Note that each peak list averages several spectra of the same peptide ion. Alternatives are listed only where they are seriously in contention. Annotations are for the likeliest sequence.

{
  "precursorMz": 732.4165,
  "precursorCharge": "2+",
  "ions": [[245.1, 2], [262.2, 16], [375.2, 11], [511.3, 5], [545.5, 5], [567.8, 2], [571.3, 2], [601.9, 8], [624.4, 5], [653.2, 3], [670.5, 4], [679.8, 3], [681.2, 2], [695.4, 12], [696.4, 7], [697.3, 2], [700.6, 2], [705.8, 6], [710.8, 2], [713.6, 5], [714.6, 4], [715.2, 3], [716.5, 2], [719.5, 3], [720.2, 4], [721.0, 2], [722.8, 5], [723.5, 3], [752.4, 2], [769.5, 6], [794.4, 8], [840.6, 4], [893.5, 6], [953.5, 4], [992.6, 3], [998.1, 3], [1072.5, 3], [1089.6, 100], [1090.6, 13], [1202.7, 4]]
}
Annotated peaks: y10+ 1089.6; b2+ 262.2; y10+ iso1 1090.6; y6+ 695.4; b3+ 375.2; y7+ 794.4; y11++ 601.9; y6+ iso1 696.4; y8+ 893.5; b7+ 769.5; y5+ 624.4; y4+ 511.3; y10++ 545.5; b6+ 670.5; b9+ 953.5; y11+ 1202.7; b8+ 840.6; p-H2O++ 723.5; y9+ 992.6; b2-NH3+ 245.1; b5+ 571.3; b7-NH3+ 752.4
Sequences that fit:
  FNIPVVVAINSYK [almost certain, 99%]
PTMs: none | Formula: C70H110N16O18 | Protein's organism: Schizosaccharomyces pombe

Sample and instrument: Origin (species): Schizosaccharomyces pombe. Which fragmentation method? CID. Low-resolution MS/MS; allow 0.5 m/z on fragment masses.